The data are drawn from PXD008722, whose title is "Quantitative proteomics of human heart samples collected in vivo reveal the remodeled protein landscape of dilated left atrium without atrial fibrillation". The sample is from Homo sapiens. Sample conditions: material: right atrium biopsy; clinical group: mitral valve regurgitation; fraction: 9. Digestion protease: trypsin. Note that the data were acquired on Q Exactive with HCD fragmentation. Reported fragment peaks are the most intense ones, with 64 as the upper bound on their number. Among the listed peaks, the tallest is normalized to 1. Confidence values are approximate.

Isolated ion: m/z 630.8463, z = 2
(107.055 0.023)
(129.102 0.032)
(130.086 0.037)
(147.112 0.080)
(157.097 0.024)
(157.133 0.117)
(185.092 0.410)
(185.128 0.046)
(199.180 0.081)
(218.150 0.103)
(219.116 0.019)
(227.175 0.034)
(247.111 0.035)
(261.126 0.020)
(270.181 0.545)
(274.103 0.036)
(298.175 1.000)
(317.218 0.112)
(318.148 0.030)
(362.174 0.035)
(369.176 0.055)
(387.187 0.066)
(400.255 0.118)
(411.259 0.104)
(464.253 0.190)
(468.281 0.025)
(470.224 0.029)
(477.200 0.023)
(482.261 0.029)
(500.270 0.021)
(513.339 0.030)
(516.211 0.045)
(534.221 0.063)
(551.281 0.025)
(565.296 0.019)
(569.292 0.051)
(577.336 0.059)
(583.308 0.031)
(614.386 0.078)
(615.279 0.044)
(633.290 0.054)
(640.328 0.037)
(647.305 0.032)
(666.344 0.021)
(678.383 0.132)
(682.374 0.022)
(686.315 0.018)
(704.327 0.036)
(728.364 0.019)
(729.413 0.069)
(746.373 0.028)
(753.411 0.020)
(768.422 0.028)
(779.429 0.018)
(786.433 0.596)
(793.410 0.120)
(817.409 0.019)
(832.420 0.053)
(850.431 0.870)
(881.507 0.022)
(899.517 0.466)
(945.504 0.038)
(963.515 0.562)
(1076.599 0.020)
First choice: [Acetyl]-AAILGDTIM[Oxidation]VAK [0.99]
Chemical formula: C55H97N13O18S
Share of listed intensity explained: 90%
Protein match: Atypical kinase COQ8A, mitochondrial (COQ8A, Q8NI60)
Protein positions: 2-13
Taxon: Homo sapiens
Precursor neutral mass: 1259.678 Da
Stretches of unproven order: A1-A2
Peaks accounted for: y1-H2O 129.102, y1-NH3 130.086, y1 147.112, a2 157.097, AI-CO internal 157.133, b2 185.092, AI internal 185.128, IL-CO internal 199.180, y2 218.150, M[Oxidation]V-CO internal 219.116, IL internal 227.175, M[Oxidation]V internal 247.111, IM[Oxidation] internal 261.126, a3 270.181, GDT internal 274.103, b3 298.175, y3 317.218, M[Oxidation]VA internal 318.148, TIM[Oxidation] internal 362.174, LGDT internal 387.187, y4-CH4SO 400.255, b4 411.259, y4 464.253, b5 468.281, DTIM[Oxidation] internal 477.200, y9++ 482.261, y5-CH4SO 513.339, b6-H2O 565.296, y5 577.336, b6 583.308, y6-CH4SO 614.386, b7-H2O 666.344, y6 678.383, y7-CH4SO 729.413, b8-H2O 779.429, y8-CH4SO 786.433, y7 793.410, y8-H2O 832.420, y8 850.431, y9-CH4SO 899.517, y9-H2O 945.504, y9 963.515, y10 1076.599